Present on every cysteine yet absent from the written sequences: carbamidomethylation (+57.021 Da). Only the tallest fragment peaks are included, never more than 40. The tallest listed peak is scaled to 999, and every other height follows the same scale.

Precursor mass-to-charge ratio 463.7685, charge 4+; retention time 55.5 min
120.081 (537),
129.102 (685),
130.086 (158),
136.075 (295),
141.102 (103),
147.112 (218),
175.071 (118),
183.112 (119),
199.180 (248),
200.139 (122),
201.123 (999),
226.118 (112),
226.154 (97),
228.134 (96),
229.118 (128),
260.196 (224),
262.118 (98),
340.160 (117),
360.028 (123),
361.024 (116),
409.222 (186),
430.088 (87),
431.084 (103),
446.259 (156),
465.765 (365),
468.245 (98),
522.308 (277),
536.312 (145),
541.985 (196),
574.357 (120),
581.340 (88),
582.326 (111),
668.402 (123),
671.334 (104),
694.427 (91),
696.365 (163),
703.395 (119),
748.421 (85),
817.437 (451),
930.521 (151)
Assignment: DLKPQNLLINEKGELK (prob. 0.99)
Modified residues: none
Bonds covered: 12 of 15
Organism: Homo sapiens
Neutral mass: 1851.045 Da
Order not shown by the fragments: D1-L2, P4-Q5, G13-E14
Assigned peaks:
129.102 → y1-H2O
130.086 → y1-NH3
147.112 → y1
200.139 → int(NL-CO)
201.123 → a2
226.118 → int(PQ)
226.154 → int(KP)
228.134 → int(NL)
229.118 → b2
260.196 → y2
340.160 → int(PQN)
409.222 → y7++
446.259 → y4
465.765 → y8++
522.308 → y9++
541.985 → y14+++
574.357 → y5
582.326 → b5
696.365 → b6
703.395 → y6
748.421 → y13++
817.437 → y7
930.521 → y8

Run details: organism=Homo sapiens. Experimental condition: extract: whole proteome; method: triplex SILAC (light/medium/heavy), basic reversed-phase fractionation, Q Exactive; silac mix: light lenalidomide 1 uM, medium lenalidomide 10 uM, heavy DMSO; fraction: 07. Proteolysis was carried out with trypsin. Which fragmentation method? HCD.